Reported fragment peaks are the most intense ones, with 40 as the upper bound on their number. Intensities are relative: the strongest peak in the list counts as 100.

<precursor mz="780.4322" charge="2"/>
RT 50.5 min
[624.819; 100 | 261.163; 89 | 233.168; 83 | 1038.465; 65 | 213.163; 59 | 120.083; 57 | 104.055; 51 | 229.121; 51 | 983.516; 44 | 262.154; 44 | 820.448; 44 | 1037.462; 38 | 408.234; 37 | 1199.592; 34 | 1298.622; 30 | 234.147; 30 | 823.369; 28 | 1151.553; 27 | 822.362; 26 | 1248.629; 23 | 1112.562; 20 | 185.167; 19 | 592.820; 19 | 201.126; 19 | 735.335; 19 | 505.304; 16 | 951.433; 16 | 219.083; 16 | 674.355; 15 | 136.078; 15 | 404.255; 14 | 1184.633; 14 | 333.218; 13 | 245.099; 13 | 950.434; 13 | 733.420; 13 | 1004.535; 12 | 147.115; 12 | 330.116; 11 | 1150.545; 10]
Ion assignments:
y11(2+): 624.819
b2: 213.163
M immonium: 104.055
y11: 1248.629
a2: 185.167
y11-CH4SO(2+): 592.820
y12(2+): 674.355
y11-CH4SO: 1184.633
y9: 1004.535
y1: 147.115
Best match: LVVPM[Oxidation]LANTDTEIK - probable
PTMs: oxidation on M5; Calculated mass: 1558.8276 Da; Precursor mass error: +14.2 ppm; Bond coverage: 4 of 13; Observed mass: 1558.850 Da; Order not fixed by the main ion series: L1-V2, P4-M5, L6-I13
Likely co-fragmented peptide: LDMSEYSDLTAVSK (2+), giving b2 229.121, y2 234.147, y3 333.218, y4 404.255, y5 505.304, y7 733.420, y8 820.448, y9 983.516, y10 1112.562, y11 1199.592

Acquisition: The sample: material: bacterial cells; medium: meat simulation medium; time: exponential growth phase. For digestion, trypsin was used. MS instrument: Q Exactive HF-X | fragmentation: HCD.